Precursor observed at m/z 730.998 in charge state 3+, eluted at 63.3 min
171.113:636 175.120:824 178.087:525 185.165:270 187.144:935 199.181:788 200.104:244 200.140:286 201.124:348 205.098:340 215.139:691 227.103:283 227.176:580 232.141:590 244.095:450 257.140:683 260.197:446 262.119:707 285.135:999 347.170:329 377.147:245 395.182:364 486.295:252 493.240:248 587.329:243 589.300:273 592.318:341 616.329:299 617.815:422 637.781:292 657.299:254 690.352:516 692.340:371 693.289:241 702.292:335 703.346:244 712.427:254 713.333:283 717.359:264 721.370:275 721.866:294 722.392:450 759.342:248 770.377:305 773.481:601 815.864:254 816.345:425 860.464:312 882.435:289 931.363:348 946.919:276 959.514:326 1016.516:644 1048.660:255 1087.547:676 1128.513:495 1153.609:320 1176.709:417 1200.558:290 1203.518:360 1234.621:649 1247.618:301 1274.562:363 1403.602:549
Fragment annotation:
mz,ion
493.240,y4
816.345,y6 +C[+57.0215]Y
931.363,y7 +D
1203.518,y9 +SK[+57.0215]
1274.562,y10 +A
637.781,y10²⁺
1403.602,y11 +E
702.292,y11²⁺
815.864,y13²⁺ +NI
946.919,y15²⁺ +DF
171.113,b2 +VA
693.289,y11-H2O²⁺
657.299,b6-H2O
770.377,b7-H2O
759.342,b13-H2O²⁺
Best candidate: VAQDFNIEASK[+57.0215]DC[+57.0215]YTNMK
Probability: 70%
Alternative assignments: none
Measured neutral mass: 2189.972 Da

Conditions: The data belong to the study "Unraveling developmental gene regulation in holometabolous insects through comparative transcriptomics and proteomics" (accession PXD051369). Sample source (organism): Bombyx mori. Sample conditions: material: whole animal; time: pupa, day 3 post-pupation; stage: pupa. Enzymatic digestion was performed using trypsin. Acquisition details: instrument Orbitrap Exploris 480, fragmentation HCD.